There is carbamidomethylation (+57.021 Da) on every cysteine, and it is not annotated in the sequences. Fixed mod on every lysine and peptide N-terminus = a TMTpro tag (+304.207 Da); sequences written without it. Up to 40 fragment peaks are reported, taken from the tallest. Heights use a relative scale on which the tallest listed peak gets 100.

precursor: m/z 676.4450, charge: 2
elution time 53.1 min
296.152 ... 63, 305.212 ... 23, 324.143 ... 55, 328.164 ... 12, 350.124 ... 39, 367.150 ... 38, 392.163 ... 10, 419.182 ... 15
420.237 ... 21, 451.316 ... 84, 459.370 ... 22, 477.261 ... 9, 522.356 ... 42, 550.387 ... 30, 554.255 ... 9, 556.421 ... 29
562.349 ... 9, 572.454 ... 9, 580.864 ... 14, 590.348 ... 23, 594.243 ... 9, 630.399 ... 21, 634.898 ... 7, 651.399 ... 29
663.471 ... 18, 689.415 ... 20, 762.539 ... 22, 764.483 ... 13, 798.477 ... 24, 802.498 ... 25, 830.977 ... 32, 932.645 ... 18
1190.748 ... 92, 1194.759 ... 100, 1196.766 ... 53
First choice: DGIVIVK
Assignment confidence: 0.99
PTMs: only the fixed ones
Theoretical neutral mass: 1350.8732 Da
Mass error: +1.7 ppm
Backbone bonds with an ion: 6 of 6
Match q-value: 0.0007
Neutral mass: 1350.875 Da
Residues the ladder does not order: none
Peak assignments:
305.212,tag ion
420.237,b1+
451.316,y1+
477.261,b2+
550.387,y2+
562.349,a3+
590.348,b3+
663.471,y3+
689.415,b4+
762.539,y4+
802.498,b5+
932.645,y6+

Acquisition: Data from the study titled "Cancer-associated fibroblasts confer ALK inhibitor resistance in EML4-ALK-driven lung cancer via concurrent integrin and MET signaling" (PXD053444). The material is from Homo sapiens. Sample details: run type: fraction series; extract: whole proteome (no phospho-enrichment); tmt channels: vehicle (DMSO) or ALK inhibitor (AL1), monoculture or coculture with fibroblasts, 4 replicates each; fraction: 17. Protein digestion was performed with trypsin. Acquired on Q Exactive.